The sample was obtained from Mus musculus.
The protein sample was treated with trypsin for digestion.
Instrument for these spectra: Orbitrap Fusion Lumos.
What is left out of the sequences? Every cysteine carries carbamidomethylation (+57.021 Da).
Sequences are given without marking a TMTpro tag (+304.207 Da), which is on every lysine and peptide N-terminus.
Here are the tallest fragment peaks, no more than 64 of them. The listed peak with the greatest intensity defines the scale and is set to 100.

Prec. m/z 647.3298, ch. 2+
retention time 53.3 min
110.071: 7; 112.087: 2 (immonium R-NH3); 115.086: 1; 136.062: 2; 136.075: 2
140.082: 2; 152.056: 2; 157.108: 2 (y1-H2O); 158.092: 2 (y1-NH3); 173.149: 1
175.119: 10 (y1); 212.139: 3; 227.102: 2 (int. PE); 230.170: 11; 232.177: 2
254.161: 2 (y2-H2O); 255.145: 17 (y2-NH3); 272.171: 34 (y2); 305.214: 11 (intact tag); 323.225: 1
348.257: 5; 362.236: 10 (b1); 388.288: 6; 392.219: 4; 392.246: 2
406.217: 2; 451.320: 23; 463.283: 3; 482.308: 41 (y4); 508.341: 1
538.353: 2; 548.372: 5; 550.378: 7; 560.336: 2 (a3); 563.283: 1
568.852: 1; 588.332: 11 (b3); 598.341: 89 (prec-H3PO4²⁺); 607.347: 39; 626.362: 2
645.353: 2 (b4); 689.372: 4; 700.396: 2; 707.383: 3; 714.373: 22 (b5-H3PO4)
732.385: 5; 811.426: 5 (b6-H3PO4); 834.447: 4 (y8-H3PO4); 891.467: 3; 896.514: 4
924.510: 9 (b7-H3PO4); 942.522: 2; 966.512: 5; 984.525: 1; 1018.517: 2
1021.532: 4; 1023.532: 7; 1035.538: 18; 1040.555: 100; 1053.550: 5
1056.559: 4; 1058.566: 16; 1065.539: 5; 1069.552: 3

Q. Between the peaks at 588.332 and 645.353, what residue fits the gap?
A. gap=57.021; residue=glycine (G); residue mass=57.021

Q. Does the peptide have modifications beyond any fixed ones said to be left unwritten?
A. Yes: phosphorylation on S5.

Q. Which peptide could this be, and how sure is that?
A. {"GPEGS[+79.9663]PLPR": "almost certain"}

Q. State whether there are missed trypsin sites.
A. No, none.

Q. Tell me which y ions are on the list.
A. y1, y2 and y4.

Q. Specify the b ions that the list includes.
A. b1, b3 and b4.